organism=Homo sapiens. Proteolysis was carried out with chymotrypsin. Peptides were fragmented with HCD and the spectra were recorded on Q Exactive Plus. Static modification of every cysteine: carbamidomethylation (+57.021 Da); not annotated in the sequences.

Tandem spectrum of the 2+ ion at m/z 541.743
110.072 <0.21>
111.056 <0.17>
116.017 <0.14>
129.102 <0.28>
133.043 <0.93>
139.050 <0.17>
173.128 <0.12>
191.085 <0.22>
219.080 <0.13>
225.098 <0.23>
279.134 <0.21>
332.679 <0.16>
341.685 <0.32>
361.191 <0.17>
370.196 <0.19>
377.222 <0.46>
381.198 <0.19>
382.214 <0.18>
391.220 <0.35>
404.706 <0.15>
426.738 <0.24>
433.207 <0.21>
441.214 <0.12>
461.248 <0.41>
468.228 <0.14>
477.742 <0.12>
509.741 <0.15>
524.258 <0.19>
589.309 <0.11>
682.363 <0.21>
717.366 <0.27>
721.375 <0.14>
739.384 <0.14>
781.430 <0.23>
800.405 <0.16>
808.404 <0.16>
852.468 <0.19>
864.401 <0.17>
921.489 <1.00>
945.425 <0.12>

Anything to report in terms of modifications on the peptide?
Affirmative: oxidation on M1 and oxidation on M3.

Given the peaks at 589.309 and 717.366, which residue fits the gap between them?
The gap amounts to 128.057; the matching residue is glutamine (Q) at residue mass 128.059.

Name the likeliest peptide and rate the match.
M[Oxidation]AM[Oxidation]QRPGPY
Assignment confidence: 0.99
Other contenders: none found

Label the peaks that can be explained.
191.085 a2
219.080 b2
279.134 y2
433.207 y4
468.228 y8(2+)
509.741 p-64(2+)
589.309 y5
717.366 y6
800.405 y7-64
864.401 y7

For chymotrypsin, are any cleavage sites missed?
There are none.

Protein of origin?
Heterogeneous nuclear ribonucleoprotein H (HNRNPH1, P31943), residues 202 to 210 (other genes whose proteins hold it: 1).

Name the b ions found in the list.
b2.

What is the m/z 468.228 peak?
The m/z 468.228 peak is y8(2+), meaning the last 8 residues (AMQRPGPY), charge 2+.